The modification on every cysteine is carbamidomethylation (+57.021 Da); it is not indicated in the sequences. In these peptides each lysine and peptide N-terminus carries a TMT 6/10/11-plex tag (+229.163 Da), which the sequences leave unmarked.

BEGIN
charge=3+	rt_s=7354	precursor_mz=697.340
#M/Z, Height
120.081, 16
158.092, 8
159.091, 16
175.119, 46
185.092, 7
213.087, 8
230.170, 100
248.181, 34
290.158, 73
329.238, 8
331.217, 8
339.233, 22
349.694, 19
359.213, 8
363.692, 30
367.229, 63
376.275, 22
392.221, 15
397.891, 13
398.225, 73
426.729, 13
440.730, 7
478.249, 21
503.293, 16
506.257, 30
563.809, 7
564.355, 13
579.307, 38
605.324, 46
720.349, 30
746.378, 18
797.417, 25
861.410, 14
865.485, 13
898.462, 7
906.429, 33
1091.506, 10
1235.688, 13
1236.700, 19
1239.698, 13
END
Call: HPDFATTGQWDVTTER
P(correct): 99%
Other candidates: none close
Modified residues: only the fixed ones
Molecular formula: C89[13C]4H137N24[15N]O30
Calculated mass: 2089.0068 Da
Bonds covered: 11 of 15
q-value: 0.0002
Protein's organism: Homo sapiens
Precursor neutral mass: 2088.998 Da
Stretches of unproven order: P2-D3, G8-Q9, T13-E15
Labelled peaks: 120.08 is Imm-F; 158.09 is y1-NH3; 159.09 is Imm-W; 175.12 is y1; 185.09 is internal PD-CO; 213.09 is internal PD; 230.17 is intact tag; 290.16 is b3++; 339.23 is a1; 363.69 is b4++; 367.23 is b1; 440.73 is b6-H2O++; 506.26 is y4; 579.31 is b3; 605.32 is y5; 720.35 is y6; 797.42 is b5; 898.46 is b6; 906.43 is y7; 1091.51 is y9

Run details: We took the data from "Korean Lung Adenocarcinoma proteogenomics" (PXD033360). Sample source (organism): Homo sapiens. The protease here was trypsin. Instrument = Q Exactive; fragmentation = HCD.